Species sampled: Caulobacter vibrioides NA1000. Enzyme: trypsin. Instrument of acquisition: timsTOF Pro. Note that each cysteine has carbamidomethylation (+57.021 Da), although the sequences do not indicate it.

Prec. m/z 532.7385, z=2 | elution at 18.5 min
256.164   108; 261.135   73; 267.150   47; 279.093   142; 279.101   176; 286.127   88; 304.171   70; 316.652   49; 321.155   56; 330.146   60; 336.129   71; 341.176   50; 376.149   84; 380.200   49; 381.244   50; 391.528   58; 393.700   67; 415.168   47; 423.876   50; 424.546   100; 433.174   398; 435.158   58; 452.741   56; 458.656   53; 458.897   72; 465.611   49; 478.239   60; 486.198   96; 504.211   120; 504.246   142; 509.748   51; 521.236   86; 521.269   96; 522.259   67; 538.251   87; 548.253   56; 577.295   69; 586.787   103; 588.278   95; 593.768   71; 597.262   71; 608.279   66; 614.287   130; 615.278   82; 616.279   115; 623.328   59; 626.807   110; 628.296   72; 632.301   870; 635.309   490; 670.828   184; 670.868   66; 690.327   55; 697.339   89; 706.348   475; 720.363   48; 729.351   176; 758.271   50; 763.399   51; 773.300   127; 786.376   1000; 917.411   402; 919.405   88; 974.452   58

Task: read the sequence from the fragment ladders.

Given a precursor m/z of 532.7385 and a charge of 2+, the neutral mass equals 1063.462 Da.

Start at 19.018 (water plus a proton) and follow the y series from the C-terminus:
y2 279.101: +260.083 = a gap, perhaps E + M
y3 336.129: +57.028 = G
y4 433.174: +97.045 = P
Going from the last y ion to the whole peptide (MH+): 631.30 = residues left unassigned

b-ion series, N-terminus onward, starting at 1.007 (a proton):
b ion 341.176: +340.169 = residues left unassigned
b ion 504.246: +163.070 = Y
b ion 632.301: +128.055 = Q
b ion 729.351: +97.050 = P
b ion 786.376: +57.025 = G
b ion 917.411: +131.035 = M
MH+ - H2O - last b ion: 129.05 = E

These singly charged ions give only part of the sequence: {340.169}YQPGME.

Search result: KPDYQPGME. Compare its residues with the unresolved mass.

340.169: KPD, 340.175 by calculation
Calculated mass 1063.464 Da; observed 1063.462 Da.

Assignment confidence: 99%
Interpreted peaks:
b7+: 786.376
b5+: 632.301
b8+: 917.411
y4+: 433.174
y2+: 279.101
b6+: 729.351
b4+: 504.246
b5-H2O+: 614.287
internal PDYQ: 504.211
internal PDY: 376.149
b5-NH3+: 615.278
y3+: 336.129
b7++: 393.700
b3+: 341.176
b5++: 316.652
y4-H2O+: 415.168